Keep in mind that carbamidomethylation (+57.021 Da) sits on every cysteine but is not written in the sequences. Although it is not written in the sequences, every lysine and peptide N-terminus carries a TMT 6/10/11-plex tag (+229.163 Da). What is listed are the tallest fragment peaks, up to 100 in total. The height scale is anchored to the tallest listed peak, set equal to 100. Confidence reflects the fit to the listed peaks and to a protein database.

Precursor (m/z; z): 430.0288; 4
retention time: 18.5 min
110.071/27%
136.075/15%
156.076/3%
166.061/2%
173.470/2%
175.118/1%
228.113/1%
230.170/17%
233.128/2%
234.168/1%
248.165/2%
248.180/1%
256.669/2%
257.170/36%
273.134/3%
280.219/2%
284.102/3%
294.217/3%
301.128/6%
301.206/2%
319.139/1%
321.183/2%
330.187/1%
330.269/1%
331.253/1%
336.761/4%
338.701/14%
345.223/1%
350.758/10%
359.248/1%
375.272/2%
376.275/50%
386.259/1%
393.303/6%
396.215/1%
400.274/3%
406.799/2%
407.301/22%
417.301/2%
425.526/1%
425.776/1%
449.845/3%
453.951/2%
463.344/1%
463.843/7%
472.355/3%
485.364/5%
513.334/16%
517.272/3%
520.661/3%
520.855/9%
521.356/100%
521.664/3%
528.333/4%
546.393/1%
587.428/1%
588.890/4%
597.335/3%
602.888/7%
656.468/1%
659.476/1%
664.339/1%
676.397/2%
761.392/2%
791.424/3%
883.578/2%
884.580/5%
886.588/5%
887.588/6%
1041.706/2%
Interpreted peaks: y1 at 376.28, y2 at 513.33, y2^2 at 257.17, y3 at 676.40, y3^2 at 338.70, y4 at 791.42, y4^2 at 396.22, b1 at 587.43, b1^2 at 294.22, b2^2 at 350.76, b3^2 at 407.30, b4^2 at 463.84, b5 at 1041.71, b5^2 at 521.36, b6^2 at 602.89, y1-17 at 359.25, y3-17^2 at 330.19, prec-18^4 at 425.53, prec-17^4 at 425.78, internal YH-28 at 273.13, internal YH at 301.13, imm(H) at 110.07, imm(Y) at 136.08, intact tag at 230.17
Assignment: KLLIDYHK - high
Calculated mass: 1716.0907 Da | Mass error: -2.7 ppm | Intensity explained: 75% | Bond coverage: 7 of 7 | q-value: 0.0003 | Species: Chaetomium thermophilum | Order not shown by the fragments: none
Likely interfering peptide: AVQPFGDAVR/3 at m/z 430.24, with y1 at 175.12, y3 at 345.22, b2 at 400.27, y5 at 517.27, b3 at 528.33, y6 at 664.34, y7 at 761.39

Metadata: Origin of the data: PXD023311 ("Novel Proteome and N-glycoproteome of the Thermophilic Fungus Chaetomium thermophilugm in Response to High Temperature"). Source species: Thermochaetoides thermophila. Experimental condition: strain: CGMCC 3.17990; material: mycelium; medium: CCM medium; time: 3 days growth; temperature: 30, 50 and 55 °C mixed in one TMT set; fraction: 7. Cleaved with trypsin. Fragmentation was carried out by HCD, with Q Exactive Plus as the instrument.